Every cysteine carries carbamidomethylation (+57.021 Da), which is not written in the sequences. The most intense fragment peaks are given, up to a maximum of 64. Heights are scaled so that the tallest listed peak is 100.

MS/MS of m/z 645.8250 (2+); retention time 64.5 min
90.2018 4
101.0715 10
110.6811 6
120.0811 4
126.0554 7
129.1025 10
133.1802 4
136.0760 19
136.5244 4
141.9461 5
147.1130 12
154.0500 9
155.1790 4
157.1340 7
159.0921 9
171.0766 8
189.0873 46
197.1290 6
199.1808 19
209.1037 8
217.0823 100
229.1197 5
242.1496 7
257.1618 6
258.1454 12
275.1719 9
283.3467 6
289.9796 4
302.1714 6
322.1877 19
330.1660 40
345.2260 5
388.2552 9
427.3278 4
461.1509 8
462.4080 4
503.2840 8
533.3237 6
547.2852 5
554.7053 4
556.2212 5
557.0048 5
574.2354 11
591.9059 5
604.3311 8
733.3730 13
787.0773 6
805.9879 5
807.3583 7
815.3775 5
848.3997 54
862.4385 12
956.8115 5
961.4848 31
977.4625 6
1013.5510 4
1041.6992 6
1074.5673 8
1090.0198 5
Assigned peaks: 147.1130 [y1 +K], 275.1719 [y2 +Q], 388.2552 [y3 +L], 503.2840 [y4 +D], 604.3311 [y5 +T], 733.3730 [y6 +E], 848.3997 [y7 +D], 961.4848 [y8 +L], 1074.5673 [y9 +L], 217.0823 [b2 +SE], 330.1660 [b3 +L], 129.1025 [y1-H2O], 257.1618 [y2-H2O], 258.1454 [y2-NH3], 189.0873 [a2], 302.1714 [a3], 229.1197 [int. LD], 242.1496 [int. LQ], 461.1509 [int. DETD], 101.0715 [immonium Q]
Proposed sequence: SELLDETDLQK
Estimated confidence: 99%
Also possible: -
Chemical formula: C54H91N13O23 | Mass error: +0.3 ppm | Matched intensity: 60% | Bonds covered: 9 of 10 | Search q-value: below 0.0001 | Protein: Desmoplakin a (LOC127373778, A0A8C4HWH1) | Protein's organism: Dicentrarchus labrax | Precursor neutral mass: 1289.635 Da | Order not shown by the fragments: S1-E2

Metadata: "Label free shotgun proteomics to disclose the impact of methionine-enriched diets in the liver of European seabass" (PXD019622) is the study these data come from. Taxonomy: Dicentrarchus labrax. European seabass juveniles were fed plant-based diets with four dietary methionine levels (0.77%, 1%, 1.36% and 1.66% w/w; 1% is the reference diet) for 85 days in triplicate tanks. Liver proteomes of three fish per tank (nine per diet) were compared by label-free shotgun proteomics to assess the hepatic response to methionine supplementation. Conditions of this sample: material: liver; time: 85 days of feeding. Peptides were produced with trypsin as the protease. The mass spectrometer used for acquisition was Q Exactive.